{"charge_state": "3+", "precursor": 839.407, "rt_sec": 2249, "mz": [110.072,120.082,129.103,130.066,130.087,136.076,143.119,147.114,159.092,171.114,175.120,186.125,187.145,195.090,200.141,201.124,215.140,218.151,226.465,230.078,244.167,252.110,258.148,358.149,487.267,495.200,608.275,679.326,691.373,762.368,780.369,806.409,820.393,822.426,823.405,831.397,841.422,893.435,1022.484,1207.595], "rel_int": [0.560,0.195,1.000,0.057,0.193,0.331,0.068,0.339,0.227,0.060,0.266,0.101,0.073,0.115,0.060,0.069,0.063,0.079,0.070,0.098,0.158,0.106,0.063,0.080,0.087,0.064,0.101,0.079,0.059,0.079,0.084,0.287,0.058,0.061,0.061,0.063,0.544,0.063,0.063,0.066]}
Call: HNDQIATLETWDTGKPYEQAAK
Match confidence: very high, 99%
Mods: none
Chemical formula: C110H166N30O38
Cleavages seen: 11 of 21
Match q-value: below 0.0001
Precursor neutral mass: 2515.199 Da
Residues whose order the peaks leave open: H1-N2, D3-Q4, T10-W11, D12-K15, P16-A20
Peak identities:
ion	m/z
immonium H	110.072
y1-H2O+	129.103
y1-NH3+	130.087
immonium Y	136.076
y1+	147.114
immonium W	159.092
internal-GK	186.125
internal-TL-CO	187.145
y2-H2O+	200.141
y2-NH3+	201.124
internal-TL	215.140
y2+	218.151
internal-ND	230.078
b2+	252.110
y9-H2O++	487.267
b4+	495.200
b5+	608.275
b6+	679.326
b7-H2O+	762.368
b7+	780.369
y7+	806.409
b8+	893.435
b9+	1022.484
y11+	1207.595

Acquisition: Protease: trypsin. Fragmentation = HCD.